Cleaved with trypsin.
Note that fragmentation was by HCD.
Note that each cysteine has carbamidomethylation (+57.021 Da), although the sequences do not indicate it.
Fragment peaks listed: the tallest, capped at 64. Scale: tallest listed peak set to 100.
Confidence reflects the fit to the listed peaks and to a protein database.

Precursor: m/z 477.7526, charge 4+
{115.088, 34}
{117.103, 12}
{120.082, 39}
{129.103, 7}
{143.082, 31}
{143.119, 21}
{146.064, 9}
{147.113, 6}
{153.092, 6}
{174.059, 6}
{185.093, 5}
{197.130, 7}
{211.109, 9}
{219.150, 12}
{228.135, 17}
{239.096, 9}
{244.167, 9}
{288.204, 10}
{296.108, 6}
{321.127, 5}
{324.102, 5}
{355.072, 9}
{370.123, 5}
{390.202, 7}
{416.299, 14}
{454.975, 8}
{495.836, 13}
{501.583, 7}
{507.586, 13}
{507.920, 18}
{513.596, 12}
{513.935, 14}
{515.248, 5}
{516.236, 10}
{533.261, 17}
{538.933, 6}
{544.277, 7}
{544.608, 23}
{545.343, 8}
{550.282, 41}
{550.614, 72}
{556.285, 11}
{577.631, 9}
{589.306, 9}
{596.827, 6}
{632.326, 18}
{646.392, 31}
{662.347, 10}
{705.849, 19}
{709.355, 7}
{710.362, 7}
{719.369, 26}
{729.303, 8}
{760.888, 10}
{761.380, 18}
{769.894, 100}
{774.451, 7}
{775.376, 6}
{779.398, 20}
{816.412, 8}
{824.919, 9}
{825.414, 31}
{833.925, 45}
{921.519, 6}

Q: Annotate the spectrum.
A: 147.113 is y1 +K, 416.299 is y3 +LR, 545.343 is y4 +E, 646.392 is y5 +T, 774.451 is y6 +Q, 921.519 is y7 +F, 596.827 is y9++ +RD, 662.347 is y10++ +M, 719.369 is y11++ +N, 769.894 is y12++ +T, 513.596 is y12+++, 833.925 is y13++ +Q, 556.285 is y13+++, 589.306 is y14+++ +V, 143.082 is b2 +AA, 129.103 is y1-H2O, 710.362 is y11-H2O++, 760.888 is y12-H2O++, 761.380 is y12-NH3++, 824.919 is y13-H2O++, 825.414 is y13-NH3++, 115.088 is a2, 228.135 is int VQ, 120.082 is imm(F), 513.935 is y12+++ isotope

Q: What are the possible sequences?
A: AAVQTNMRDFQTELRK, 99%

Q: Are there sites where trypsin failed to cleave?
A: 2, on the C-terminal side of R8 and R15.